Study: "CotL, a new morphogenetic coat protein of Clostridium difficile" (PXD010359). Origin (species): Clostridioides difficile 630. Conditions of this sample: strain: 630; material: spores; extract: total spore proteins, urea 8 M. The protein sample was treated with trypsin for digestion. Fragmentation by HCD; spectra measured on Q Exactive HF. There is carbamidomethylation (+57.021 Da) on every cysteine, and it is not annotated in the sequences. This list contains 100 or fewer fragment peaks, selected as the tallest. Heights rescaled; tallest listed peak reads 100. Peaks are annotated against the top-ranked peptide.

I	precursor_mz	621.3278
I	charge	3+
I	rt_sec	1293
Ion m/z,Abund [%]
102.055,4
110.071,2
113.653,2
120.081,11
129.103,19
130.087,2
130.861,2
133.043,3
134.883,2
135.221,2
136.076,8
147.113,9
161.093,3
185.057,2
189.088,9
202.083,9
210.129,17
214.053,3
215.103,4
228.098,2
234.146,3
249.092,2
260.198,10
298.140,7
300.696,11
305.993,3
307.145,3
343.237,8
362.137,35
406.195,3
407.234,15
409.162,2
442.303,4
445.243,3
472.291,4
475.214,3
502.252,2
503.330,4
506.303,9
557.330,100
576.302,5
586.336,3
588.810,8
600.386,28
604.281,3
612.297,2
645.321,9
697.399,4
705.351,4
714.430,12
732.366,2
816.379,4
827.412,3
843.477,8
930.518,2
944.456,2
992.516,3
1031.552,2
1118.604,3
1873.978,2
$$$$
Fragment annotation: 102.06 imm E, 129.10 y1-H2O, 130.09 y1-NH3, 147.11 y1, 185.06 b2-NH3, 202.08 b2, 300.70 y5++, 503.33 y4, 600.39 y5, 645.32 b6, 697.40 y6-NH3, 714.43 y6, 843.48 y7, 930.52 y8, 1031.55 y9
Rank 1: SNTDKVVSTSENPSIRK
Certainty: 0.99
Chemical formula: C76H132N24O30; Precursor mass error: +4.0 ppm; Share of listed intensity explained: 28%; Protein: DNA replication protein DnaD/DnaB (dnaD, Q181Q4); Residues the ladder does not order: S1-N2, T3-V6, V7-S8, S14-R16